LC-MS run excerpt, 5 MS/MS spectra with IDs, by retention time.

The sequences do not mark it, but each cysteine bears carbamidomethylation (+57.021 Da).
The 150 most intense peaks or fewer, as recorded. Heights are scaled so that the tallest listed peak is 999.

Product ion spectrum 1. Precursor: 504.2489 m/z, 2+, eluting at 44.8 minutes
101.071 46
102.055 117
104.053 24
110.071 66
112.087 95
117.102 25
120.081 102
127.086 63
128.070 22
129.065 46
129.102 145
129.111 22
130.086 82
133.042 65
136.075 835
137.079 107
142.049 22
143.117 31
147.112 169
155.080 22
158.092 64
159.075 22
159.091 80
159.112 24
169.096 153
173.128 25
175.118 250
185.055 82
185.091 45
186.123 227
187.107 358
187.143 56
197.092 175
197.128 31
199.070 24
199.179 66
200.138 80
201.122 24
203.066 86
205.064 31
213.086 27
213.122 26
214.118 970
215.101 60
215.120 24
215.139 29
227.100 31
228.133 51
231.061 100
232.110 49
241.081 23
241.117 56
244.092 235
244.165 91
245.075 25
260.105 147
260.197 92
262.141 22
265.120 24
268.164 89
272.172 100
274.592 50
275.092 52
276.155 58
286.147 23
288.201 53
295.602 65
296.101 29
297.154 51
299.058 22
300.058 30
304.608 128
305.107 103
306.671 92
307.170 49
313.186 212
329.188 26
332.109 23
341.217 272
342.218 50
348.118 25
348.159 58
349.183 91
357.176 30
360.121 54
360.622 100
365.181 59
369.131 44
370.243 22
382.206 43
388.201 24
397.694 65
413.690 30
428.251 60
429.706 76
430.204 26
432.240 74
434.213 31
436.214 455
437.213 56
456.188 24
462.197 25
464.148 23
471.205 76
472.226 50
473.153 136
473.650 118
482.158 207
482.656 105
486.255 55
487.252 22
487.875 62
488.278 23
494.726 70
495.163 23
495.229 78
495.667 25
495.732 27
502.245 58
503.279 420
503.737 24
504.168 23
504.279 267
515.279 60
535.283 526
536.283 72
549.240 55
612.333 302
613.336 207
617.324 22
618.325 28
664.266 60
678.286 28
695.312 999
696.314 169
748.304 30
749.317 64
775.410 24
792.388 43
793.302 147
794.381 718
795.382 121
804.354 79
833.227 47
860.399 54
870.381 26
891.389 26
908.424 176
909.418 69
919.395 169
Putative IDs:
#1 VNVCVSSSR (99%)
Theoretical neutral mass: 1006.4866 Da; Cleavages seen: 7 of 8
Fragment annotation:
175.118 y1
349.183 y3
436.214 y4
535.283 y5
695.312 y6
348.159 y6^2
794.381 y7
397.694 y7^2
908.424 y8
214.118 b2
313.186 b3
158.092 y1-NH3
678.286 y6-NH3
891.389 y8-NH3
197.092 b2-NH3
456.188 b4-NH3
186.123 a2
159.112 internal VS-CO
169.096 internal VS-H2O
187.107 internal VS
232.110 internal VC-CO
260.105 internal VC
112.087 imm(R-NH3)
133.042 imm(C(cam))
215.120 b2 M+1
437.213 y4 M+1
536.283 y5 M+1
696.314 y6 M+1
795.382 y7 M+1

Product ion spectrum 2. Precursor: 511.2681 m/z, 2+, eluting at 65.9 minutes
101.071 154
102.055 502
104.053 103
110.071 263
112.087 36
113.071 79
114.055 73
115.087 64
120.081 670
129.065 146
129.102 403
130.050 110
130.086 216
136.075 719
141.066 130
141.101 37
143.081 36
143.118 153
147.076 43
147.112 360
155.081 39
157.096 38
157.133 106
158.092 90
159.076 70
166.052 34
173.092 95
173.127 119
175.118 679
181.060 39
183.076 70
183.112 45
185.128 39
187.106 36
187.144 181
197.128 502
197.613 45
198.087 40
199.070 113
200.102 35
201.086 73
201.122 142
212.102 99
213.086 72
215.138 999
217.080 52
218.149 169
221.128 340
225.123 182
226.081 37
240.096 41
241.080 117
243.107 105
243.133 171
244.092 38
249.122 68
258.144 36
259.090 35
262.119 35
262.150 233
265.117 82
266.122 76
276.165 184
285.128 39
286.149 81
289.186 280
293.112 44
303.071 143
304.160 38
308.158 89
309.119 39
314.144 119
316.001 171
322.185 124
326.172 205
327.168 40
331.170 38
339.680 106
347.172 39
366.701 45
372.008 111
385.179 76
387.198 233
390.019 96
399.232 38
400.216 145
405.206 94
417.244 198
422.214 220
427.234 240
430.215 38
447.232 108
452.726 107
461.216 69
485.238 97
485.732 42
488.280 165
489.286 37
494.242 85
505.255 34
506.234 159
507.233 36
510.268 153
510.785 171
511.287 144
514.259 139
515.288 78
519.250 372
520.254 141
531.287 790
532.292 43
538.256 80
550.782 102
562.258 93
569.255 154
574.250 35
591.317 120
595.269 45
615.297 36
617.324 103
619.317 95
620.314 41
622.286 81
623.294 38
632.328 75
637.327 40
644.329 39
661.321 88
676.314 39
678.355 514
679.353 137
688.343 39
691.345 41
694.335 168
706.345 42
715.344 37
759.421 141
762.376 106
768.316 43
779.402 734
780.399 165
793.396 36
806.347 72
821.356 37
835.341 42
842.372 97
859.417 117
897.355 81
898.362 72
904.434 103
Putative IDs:
#1 ELTFNQAAK (99%)
Theoretical neutral mass: 1020.5240 Da; Cleavages seen: 7 of 8; Source protein: DnaJ homolog subfamily A member 3, mitochondrial (DNAJA3, Q96EY1)
Fragment annotation:
147.112 y1
218.149 y2
289.186 y3
417.244 y4
531.287 y5
678.355 y6
339.680 y6^2
779.402 y7
243.133 b2
129.102 y1-H2O
130.086 y1-NH3
201.122 y2-NH3
399.232 y4-H2O
400.216 y4-NH3
514.259 y5-NH3
661.321 y6-NH3
331.170 y6-NH3^2
762.376 y7-NH3
225.123 b2-H2O
326.172 b3-H2O
715.344 b6-H2O
102.055 a1
215.138 a2
314.144 internal NQA
385.179 internal NQAA
461.216 internal FNQA
101.071 imm(Q)
120.081 imm(F)
532.292 y5 M+1
679.353 y6 M+1
780.399 y7 M+1

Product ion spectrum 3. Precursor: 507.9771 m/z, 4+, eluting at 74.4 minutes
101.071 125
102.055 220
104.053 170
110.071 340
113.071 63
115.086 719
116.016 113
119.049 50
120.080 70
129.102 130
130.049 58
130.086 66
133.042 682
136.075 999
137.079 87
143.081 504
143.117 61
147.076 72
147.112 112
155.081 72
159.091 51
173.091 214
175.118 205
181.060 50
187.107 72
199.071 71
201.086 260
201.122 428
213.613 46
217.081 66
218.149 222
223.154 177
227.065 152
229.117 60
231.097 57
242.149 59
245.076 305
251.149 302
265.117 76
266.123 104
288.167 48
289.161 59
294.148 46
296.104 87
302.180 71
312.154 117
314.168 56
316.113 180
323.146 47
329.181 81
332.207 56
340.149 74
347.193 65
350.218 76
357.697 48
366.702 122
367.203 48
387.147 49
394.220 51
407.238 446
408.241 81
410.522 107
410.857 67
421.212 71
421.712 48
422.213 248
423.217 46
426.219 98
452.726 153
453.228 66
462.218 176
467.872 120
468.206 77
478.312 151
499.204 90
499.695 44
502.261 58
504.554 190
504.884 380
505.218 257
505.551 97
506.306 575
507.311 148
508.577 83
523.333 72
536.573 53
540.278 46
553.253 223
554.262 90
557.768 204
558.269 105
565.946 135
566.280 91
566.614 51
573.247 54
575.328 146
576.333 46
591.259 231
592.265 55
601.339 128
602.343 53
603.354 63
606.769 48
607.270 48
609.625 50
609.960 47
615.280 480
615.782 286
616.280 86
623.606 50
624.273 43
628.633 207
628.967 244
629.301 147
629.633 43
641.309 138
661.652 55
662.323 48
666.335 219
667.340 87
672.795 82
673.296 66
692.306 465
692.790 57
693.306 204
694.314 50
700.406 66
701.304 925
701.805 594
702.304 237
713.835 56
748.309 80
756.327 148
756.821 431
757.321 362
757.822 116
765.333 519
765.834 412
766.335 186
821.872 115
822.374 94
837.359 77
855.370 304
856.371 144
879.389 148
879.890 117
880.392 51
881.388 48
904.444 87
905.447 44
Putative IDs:
#1 AAEDIQGDDRWMSQHNR (99%)
Theoretical neutral mass: 2027.8868 Da; Cleavages seen: 12 of 16; Source protein: Platelet-activating factor acetylhydrolase IB subunit alpha2 (PAFAH1B2, P68402)
Fragment annotation:
175.118 y1
289.161 y2
426.219 y3
213.613 y3^2
641.309 y5
557.768 y8^2
615.280 y9^2
410.522 y9^3
672.795 y10^2
701.304 y11^2
467.872 y11^3
765.333 y12^2
821.872 y13^2
879.389 y14^2
143.081 b2
387.147 b4
312.154 y5-H2O^2
606.769 y9-NH3^2
692.306 y11-H2O^2
692.790 y11-NH3^2
756.327 y12-H2O^2
756.821 y12-NH3^2
115.086 a2
316.113 internal AED
101.071 imm(Q)
102.055 imm(E)
104.053 imm(M)
110.071 imm(H)
159.091 imm(W)
410.857 y9^3 M+1
468.206 y11^3 M+1
558.269 y8^2 M+1
607.270 y9-NH3^2 M+1
615.782 y9^2 M+1
616.280 y9^2 M+2
673.296 y10^2 M+1
701.805 y11^2 M+1
702.304 y11^2 M+2
757.321 y12-NH3^2 M+1
757.822 y12-NH3^2 M+2
765.834 y12^2 M+1
766.335 y12^2 M+2
822.374 y13^2 M+1
879.890 y14^2 M+1
880.392 y14^2 M+2
Likely also present: HLVGVCYTEDEAK (3+), giving y1 147.112, y2 218.149, b2 251.149, y3 347.193, b3 350.218, b4 407.238, y4 462.218, b5 506.306, y5 591.259, b6 666.335, y7 855.370

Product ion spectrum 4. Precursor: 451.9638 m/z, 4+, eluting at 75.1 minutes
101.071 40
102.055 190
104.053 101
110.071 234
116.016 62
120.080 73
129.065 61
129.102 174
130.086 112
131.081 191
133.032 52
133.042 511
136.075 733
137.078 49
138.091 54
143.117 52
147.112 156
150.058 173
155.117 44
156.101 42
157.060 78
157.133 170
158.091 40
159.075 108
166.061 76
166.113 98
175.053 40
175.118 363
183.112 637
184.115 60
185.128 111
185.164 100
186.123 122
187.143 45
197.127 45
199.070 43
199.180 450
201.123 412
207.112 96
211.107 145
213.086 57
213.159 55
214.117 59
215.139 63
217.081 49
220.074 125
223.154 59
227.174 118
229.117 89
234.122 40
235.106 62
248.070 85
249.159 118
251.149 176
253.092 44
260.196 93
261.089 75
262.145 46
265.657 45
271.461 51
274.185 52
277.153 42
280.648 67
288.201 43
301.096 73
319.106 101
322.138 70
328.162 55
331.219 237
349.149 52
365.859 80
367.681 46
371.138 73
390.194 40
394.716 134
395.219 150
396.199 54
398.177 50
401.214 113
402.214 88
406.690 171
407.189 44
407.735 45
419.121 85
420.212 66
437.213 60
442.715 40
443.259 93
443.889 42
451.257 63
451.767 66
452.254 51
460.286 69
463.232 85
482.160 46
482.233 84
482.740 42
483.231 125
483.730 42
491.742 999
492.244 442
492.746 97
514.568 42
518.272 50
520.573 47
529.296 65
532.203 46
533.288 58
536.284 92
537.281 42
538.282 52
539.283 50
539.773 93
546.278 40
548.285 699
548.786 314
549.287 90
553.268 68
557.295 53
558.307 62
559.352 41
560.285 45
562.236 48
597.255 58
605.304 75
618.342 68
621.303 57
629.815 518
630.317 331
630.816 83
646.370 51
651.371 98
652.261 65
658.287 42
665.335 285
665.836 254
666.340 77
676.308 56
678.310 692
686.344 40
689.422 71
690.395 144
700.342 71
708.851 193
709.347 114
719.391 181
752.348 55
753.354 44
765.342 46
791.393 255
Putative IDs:
#1 EVCSAYLGLHDNDRR (99%)
Theoretical neutral mass: 1803.8322 Da; Cleavages seen: 11 of 14
Fragment annotation:
175.118 y1
331.219 y2
166.113 y2^2
560.285 y4
280.648 y4^2
406.690 y6^2
271.461 y6^3
463.232 y7^2
491.742 y8^2
328.162 y8^3
548.285 y9^2
365.859 y9^3
629.815 y10^2
420.212 y10^3
665.335 y11^2
443.889 y11^3
708.851 y12^2
229.117 b2
158.091 y1-NH3
658.287 y5-NH3
398.177 y6-NH3^2
483.231 y8-NH3^2
539.773 y9-NH3^2
621.303 y10-NH3^2
700.342 y12-NH3^2
211.107 b2-H2O
371.138 b3-H2O
102.055 a1
201.123 a2
131.081 internal SA-CO
159.075 internal SA
207.112 internal AY-CO
220.074 internal CS-CO
223.154 internal LH-CO
235.106 internal AY
248.070 internal CS
249.159 internal YL-CO
251.149 internal LH
253.092 internal HD
277.153 internal YL
301.096 internal CSA-H2O
319.106 internal CSA
322.138 internal SAY
482.160 internal HDND
110.071 imm(H)
133.042 imm(C(cam))
136.075 imm(Y)
137.078 imm(Y) M+1
407.189 y6^2 M+1
483.730 y8-NH3^2 M+1
492.244 y8^2 M+1
492.746 y8^2 M+2
548.786 y9^2 M+1
549.287 y9^2 M+2
630.317 y10^2 M+1
630.816 y10^2 M+2
665.836 y11^2 M+1
666.340 y11^2 M+2
709.347 y12^2 M+1

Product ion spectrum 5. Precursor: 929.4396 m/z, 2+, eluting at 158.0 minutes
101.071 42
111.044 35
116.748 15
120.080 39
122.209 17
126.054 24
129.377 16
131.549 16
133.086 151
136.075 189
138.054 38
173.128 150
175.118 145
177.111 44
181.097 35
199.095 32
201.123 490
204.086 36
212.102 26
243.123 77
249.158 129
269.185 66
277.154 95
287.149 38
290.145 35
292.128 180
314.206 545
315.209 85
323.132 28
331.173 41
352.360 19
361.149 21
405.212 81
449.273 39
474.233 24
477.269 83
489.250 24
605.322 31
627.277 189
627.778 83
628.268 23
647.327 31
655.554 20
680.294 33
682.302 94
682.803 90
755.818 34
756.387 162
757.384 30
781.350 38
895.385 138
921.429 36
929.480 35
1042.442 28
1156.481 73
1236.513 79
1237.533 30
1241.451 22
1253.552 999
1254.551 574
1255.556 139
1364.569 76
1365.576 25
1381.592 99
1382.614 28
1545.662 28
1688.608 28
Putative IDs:
#1 SLLYQPNFNTNFEDR (99%)
Theoretical neutral mass: 1856.8693 Da; Cleavages seen: 11 of 14; Source protein: Cytoplasmic FMR1-interacting protein 1 (CYFIP1, Q7L576)
Fragment annotation:
175.118 y1
290.145 y2
680.294 y5
781.350 y6
895.385 y7
1042.442 y8
1156.481 y9
1253.552 y10
627.277 y10^2
1381.592 y11
201.123 b2
314.206 b3
477.269 b4
605.322 b5
1236.513 y10-NH3
1364.569 y11-NH3
682.302 y11-H2O^2
173.128 a2
449.273 a4
212.102 internal PN
249.158 internal LY-CO
277.154 internal LY
292.128 internal YQ
405.212 internal LYQ
101.071 imm(Q)
120.080 imm(F)
136.075 imm(Y)
315.209 b3 M+1
627.778 y10^2 M+1
682.803 y11-H2O^2 M+1
1254.551 y10 M+1
1255.556 y10 M+2
1365.576 y11-NH3 M+1

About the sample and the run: The sample under study is from Homo sapiens. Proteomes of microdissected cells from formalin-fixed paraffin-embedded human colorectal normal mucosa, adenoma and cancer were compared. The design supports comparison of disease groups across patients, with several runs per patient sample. Sample details: material: colorectal tissue, microdissected cells (FFPE); clinical group: cancer. Fragmentation = HCD.